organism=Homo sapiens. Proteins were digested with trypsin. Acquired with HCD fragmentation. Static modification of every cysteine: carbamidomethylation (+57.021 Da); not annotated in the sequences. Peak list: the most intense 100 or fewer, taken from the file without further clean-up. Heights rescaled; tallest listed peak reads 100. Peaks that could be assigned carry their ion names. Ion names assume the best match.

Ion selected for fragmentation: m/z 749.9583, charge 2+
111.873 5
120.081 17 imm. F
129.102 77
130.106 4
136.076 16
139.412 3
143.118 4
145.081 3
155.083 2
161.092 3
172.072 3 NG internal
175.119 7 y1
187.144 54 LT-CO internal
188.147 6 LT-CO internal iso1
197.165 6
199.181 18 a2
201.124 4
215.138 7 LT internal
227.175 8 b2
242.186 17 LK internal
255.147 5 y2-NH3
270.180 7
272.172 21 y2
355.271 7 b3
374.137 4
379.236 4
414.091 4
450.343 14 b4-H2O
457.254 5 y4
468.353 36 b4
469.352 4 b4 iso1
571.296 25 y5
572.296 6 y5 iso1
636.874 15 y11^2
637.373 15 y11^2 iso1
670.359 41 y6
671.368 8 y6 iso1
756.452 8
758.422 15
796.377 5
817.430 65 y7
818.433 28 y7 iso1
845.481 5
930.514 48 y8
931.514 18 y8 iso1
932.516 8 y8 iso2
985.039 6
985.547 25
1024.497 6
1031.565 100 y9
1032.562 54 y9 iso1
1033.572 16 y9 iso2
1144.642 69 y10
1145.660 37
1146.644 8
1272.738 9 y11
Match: ILKLTLFVNGQPR
Confidence in the match: secure, 99%
Theoretical neutral mass: 1497.9031 Da; Measured neutral mass: 1497.902 Da